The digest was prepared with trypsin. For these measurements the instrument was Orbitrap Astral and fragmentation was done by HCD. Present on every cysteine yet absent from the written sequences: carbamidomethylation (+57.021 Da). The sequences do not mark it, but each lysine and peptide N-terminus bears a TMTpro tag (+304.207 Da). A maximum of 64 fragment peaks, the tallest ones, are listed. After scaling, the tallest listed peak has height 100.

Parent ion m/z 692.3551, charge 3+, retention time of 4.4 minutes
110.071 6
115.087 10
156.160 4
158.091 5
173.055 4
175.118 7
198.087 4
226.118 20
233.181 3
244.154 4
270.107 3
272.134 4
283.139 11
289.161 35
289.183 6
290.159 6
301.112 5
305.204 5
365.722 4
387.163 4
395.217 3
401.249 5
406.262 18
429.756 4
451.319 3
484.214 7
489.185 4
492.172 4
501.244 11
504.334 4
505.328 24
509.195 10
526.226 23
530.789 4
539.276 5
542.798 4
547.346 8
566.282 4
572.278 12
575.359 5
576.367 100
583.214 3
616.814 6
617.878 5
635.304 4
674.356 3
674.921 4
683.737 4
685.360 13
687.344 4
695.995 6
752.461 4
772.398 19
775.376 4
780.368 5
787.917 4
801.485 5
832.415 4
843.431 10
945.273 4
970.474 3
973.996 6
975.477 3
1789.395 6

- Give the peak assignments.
  y1 = 175.118, y2 = 289.161, y4 = 501.244, y5 = 572.278, y6 = 685.360, y7 = 772.398, y8 = 843.431, b1 = 406.262, b2 = 505.328, b3 = 576.367, b5 = 801.485, y1-NH3 = 158.091, y2-NH3 = 272.134, y3-NH3 = 387.163, y4-NH3 = 484.214, int. PQ = 226.118, int. PQG = 283.139, int. GQD = 301.112, int. PQGQD = 526.226

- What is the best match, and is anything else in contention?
  TVAPQGQDMASIAPDNR, firm

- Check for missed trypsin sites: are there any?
  Missed sites: 0.

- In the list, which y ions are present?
  y1, y2, y4, y5, y6, y7 and y8.